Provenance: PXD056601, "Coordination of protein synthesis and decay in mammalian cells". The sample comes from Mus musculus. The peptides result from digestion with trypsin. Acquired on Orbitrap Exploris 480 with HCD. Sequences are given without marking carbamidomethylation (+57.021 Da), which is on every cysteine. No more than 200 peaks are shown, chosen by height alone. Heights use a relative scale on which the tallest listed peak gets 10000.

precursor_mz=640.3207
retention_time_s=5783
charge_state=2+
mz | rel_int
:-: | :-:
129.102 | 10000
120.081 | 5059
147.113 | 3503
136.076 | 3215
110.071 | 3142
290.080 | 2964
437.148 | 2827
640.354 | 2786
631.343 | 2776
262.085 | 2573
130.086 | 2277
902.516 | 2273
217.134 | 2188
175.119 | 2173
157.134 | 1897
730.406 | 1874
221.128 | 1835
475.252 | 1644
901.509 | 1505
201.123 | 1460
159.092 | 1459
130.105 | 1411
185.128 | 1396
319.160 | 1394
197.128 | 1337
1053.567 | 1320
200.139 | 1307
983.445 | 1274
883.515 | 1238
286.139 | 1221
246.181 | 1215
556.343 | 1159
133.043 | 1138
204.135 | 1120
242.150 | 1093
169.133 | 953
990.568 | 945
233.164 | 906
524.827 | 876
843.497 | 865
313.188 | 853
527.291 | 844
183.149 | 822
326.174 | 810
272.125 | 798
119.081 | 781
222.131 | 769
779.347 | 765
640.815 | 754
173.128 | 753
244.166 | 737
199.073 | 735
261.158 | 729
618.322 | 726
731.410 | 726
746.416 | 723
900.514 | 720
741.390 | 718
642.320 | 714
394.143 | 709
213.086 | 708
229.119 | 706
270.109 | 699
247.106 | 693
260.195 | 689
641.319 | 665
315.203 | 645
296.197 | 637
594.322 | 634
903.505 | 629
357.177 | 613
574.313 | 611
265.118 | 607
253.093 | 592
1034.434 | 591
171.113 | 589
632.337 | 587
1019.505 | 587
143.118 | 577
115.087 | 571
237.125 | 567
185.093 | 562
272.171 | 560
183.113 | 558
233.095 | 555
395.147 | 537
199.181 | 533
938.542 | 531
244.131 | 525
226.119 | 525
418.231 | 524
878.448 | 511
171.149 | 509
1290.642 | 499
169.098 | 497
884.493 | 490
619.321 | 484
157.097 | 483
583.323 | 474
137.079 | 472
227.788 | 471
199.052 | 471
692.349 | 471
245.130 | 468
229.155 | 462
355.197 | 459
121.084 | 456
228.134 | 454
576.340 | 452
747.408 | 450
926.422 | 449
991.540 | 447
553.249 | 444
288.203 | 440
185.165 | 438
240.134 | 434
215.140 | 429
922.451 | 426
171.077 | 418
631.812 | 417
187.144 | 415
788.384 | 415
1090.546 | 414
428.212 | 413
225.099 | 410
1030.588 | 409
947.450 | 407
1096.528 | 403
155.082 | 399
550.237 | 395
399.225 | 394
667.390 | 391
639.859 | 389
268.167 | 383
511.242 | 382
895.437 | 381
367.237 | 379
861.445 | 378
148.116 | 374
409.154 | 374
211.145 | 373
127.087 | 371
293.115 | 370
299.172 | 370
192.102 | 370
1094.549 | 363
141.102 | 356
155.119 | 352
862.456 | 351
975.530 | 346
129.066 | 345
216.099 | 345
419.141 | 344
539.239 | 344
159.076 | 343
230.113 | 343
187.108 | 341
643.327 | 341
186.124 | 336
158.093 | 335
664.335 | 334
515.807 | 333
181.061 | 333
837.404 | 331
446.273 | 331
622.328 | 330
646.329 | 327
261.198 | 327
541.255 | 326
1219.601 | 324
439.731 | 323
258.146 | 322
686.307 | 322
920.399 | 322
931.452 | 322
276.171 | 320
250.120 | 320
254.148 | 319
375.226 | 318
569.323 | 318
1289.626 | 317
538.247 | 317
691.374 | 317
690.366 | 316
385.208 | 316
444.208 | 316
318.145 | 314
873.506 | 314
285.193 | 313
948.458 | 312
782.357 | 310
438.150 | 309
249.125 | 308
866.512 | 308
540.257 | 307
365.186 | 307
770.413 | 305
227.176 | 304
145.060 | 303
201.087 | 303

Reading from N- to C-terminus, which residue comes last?
Lysine [K].

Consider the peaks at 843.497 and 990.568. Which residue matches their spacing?
The observed gap, 147.071, agrees with the residue mass of phenylalanine (F), 147.068.

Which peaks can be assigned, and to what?
147.113 is y1 +K, 204.135 is y2 +G, 319.160 is y3 +D, 418.231 is y4 +V, 475.252 is y5 +G, 574.313 is y6 +V, 631.343 is y7 +G, 730.406 is y8 +V, 843.497 is y9 +L, 990.568 is y10 +F, 290.080 is b2 +CE, 437.148 is b3 +F, 550.237 is b4 +L, 129.102 is y1-H2O, 130.086 is y1-NH3, 186.124 is y2-H2O, 187.108 is y2-NH3, 419.141 is b3-H2O, 133.043 is a1, 262.085 is a2, 409.154 is a3, 631.812 is prec-NH3^2+, 272.125 is int(GVD), 313.188 is int(VGVG), 120.081 is F immonium, 121.084 is F immonium iso1, 130.105 is y1-H2O iso1, 148.116 is y1 iso1, 438.150 is b3 iso1, 731.410 is y8 iso1

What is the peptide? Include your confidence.
- CEFLVGVGVDGK [almost certain, 99%]

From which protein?
tRNA (uracil-5-)-methyltransferase homolog A (Trmt2a, Q8BNV1), residues 233 to 244.